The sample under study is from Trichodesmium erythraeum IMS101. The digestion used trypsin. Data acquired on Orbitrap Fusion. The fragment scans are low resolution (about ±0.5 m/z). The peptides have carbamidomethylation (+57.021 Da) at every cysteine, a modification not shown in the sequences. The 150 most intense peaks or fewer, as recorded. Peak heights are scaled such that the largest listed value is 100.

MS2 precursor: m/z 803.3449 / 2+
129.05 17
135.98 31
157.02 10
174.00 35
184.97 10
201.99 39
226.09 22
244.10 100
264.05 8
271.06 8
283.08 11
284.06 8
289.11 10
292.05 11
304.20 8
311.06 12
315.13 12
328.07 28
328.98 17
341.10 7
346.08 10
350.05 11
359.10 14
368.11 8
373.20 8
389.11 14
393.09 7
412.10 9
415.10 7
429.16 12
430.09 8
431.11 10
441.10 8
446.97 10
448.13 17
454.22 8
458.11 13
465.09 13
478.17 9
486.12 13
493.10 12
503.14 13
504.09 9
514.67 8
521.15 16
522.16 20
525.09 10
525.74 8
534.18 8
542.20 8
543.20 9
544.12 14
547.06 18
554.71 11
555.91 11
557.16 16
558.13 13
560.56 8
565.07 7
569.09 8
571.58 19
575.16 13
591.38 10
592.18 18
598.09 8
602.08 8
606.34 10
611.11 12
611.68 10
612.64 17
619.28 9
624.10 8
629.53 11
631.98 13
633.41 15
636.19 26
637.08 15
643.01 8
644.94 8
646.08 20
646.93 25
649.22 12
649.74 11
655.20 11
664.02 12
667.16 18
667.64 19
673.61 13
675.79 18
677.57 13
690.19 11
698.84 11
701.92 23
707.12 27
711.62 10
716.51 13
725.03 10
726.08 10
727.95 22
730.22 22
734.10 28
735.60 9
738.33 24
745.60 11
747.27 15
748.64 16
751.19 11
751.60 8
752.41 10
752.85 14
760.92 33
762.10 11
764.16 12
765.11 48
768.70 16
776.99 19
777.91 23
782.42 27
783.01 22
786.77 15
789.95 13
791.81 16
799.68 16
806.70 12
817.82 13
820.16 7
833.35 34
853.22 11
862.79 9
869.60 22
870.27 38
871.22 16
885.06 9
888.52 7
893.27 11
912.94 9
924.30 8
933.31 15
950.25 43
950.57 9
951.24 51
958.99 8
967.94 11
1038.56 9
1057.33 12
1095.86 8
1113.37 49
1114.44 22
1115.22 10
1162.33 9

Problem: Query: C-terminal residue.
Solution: That is lysine (K).

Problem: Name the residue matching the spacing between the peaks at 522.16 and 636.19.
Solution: Gap 114.03: asparagine (N), residue mass 114.04.

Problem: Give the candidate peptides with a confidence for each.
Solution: NSSGFYGEQNYDPK, firm, 99%

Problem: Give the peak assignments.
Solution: 244.10 [y2], 1113.37 [y9], 950.25 [y8], 201.99 [b2], 174.00 [a2], 135.98 [Imm-Y], 328.07 [b4-H2O], 636.19 [y5], 1114.44 [y9 M+1], 226.09 [y2-H2O], 522.16 [y4], 129.05 [y1-H2O], 933.31 [y8-NH3], 747.27 [y6-NH3], 359.10 [y3], 465.09 [a5], 493.10 [b5], 893.27 [y7], 346.08 [b4], 184.97 [b2-NH3], 289.11 [b3], 271.06 [b3-H2O], 341.10 [y3-H2O]